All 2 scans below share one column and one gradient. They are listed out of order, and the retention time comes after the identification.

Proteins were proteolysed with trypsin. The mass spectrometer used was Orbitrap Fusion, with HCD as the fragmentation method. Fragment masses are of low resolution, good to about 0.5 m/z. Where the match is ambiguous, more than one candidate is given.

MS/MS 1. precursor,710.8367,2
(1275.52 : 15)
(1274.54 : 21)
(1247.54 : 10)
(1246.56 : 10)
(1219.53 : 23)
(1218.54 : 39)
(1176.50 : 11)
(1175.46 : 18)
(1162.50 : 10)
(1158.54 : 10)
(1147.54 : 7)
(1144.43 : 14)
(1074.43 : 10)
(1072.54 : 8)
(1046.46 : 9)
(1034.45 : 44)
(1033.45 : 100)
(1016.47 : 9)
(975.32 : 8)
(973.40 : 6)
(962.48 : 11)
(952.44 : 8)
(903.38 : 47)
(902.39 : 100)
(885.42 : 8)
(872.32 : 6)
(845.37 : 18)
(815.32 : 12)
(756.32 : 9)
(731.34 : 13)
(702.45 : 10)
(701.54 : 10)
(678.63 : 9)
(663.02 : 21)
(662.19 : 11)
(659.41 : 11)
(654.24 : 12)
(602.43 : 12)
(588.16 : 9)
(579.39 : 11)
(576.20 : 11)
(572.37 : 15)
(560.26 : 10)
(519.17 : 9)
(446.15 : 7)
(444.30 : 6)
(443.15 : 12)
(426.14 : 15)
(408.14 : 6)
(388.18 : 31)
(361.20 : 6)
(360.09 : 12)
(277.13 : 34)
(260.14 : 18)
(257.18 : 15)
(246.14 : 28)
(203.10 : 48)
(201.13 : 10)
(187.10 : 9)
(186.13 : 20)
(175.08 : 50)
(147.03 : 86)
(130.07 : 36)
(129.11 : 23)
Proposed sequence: MAGQMGNERVTVQ (prob. 99%)
What each peak is:
  147.03 y1
  246.14 y2
  446.15 y4
  602.43 y5
  731.34 y6
  845.37 y7
  902.39 y8
  1033.45 y9
  1218.54 y11
  203.10 b2
  260.14 b3
  388.18 b4
  519.17 b5
  576.20 b6
  975.32 b9
  1074.43 b10
  1175.46 b11
  1274.54 b12
  129.11 y1-H2O
  885.42 y8-NH3
  1016.47 y9-NH3
  1158.54 b11-NH3
  175.08 a2
  360.09 a4
  662.19 a7
  1046.46 a10
  1147.54 a11
  1246.56 a12
  903.38 y8 M+1
  1034.45 y9 M+1
  1176.50 b11 M+1
  1219.53 y11 M+1
  1275.52 b12 M+1
tR = 20.4 min

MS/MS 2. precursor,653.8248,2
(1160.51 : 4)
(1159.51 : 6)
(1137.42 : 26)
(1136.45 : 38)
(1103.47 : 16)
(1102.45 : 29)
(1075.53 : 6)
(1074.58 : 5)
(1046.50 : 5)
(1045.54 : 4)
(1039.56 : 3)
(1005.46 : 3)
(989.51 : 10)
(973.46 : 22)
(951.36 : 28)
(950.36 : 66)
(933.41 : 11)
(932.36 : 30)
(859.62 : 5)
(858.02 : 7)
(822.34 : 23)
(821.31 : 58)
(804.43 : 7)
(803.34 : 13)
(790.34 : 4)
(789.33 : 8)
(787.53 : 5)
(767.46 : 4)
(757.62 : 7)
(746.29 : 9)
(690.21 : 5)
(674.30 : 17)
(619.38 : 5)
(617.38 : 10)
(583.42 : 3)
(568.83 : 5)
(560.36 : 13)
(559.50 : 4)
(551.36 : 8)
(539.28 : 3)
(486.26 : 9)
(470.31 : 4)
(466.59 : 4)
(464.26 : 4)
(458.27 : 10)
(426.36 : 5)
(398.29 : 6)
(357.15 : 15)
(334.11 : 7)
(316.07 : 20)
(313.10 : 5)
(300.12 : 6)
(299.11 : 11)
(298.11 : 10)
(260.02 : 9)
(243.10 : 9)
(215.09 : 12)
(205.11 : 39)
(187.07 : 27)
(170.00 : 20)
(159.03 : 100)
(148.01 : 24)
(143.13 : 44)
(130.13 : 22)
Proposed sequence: GLWEFRLAEGE (prob. 99%)
What each peak is:
  148.01 y1
  205.11 y2
  334.11 y3
  674.30 y6
  821.31 y7
  950.36 y8
  1136.45 y9
  568.83 y9^2
  357.15 b3
  486.26 b4
  789.33 b6
  973.46 b8
  1102.45 b9
  1159.51 b10
  187.07 y2-H2O
  316.07 y3-H2O
  803.34 y7-H2O
  932.36 y8-H2O
  143.13 a2
  458.27 a4
  1074.58 a9
  159.03 Imm-W
  790.34 b6 M+1
  804.43 y7-H2O M+1
  822.34 y7 M+1
  951.36 y8 M+1
  1103.47 b9 M+1
  1137.42 y9 M+1
  1160.51 b10 M+1
tR = 74.3 min